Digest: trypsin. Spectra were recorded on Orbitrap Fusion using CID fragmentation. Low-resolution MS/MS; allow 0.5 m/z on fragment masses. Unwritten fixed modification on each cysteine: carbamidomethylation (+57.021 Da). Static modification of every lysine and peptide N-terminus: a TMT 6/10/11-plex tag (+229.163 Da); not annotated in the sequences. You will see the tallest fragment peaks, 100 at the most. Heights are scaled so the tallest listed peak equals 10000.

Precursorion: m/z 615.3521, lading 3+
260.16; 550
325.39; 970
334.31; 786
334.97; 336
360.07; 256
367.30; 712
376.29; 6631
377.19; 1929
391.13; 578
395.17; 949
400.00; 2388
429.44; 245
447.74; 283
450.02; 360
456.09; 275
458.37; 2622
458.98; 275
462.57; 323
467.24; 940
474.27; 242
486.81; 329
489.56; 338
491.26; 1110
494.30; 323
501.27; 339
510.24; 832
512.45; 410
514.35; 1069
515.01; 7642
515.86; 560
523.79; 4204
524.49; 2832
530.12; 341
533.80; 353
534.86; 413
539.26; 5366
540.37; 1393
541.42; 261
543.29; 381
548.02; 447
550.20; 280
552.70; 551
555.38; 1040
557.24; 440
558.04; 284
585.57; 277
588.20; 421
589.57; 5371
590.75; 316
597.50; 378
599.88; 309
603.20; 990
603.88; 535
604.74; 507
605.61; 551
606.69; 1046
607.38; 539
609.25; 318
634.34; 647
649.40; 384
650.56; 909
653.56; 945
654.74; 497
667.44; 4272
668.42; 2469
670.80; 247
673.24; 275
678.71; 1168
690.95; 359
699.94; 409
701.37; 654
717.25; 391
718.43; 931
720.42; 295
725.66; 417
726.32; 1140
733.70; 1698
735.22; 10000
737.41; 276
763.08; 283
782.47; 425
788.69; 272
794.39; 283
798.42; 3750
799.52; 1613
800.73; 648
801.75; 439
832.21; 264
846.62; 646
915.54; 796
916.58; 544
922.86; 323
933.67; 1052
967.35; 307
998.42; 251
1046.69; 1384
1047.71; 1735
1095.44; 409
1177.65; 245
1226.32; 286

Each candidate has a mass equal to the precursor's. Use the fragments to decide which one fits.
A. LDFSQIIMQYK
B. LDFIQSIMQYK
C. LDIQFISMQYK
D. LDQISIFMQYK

Selected: B, LDFIQSIMQYK.

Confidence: near certain
Annotation: b10++ (735.22), b7-H2O++ (515.01), y1 (376.29), b8++ (589.57), y2 (539.26), y3 (667.44), b7++ (523.79), y4 (798.42), b2 (458.37), y4++ (400.00), y1 isotope (377.19), y4 isotope (799.52), y2 isotope (540.37), b7 (1046.69), b6 (933.67), b9++ (653.56), b6++ (467.24), b4 (718.43), b5 (846.62), b8 (1177.65)